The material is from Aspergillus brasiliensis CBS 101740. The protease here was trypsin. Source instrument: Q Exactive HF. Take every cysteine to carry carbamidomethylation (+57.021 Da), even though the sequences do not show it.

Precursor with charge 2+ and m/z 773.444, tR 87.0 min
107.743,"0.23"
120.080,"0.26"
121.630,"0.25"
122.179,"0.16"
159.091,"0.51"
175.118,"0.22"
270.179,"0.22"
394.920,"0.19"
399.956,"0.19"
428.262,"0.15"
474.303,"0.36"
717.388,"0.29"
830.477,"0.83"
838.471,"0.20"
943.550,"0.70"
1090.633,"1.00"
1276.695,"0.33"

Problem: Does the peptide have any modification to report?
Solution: Negative.

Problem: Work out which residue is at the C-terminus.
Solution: Residue: arginine (R).

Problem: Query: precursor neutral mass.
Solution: Neutral mass = 2 × (m/z − 1.00728) = 1544.873 Da.

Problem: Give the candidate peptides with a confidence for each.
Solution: IGVWFILQDLSVR
Confidence in the match: firm, 99%
Also possible: -

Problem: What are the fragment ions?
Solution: y1 (175.118), y4 (474.303), y6 (717.388), y7 (830.477), y8 (943.550), y9 (1090.633), y10 (1276.695), b3 (270.179), Imm-F (120.080), Imm-W (159.091)

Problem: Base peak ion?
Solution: Ion: y9. m/z: 1090.633. Corresponds to the last 9 residues (FILQDLSVR), charge 1+.

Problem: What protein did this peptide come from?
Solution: Velvet complex subunit B (ASPBRDRAFT_119931, A0A1L9UTC7), residues 253 to 265.

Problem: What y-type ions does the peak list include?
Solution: y1, y4, y6, y7, y8, y9 and y10.

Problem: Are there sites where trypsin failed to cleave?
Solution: Zero missed sites.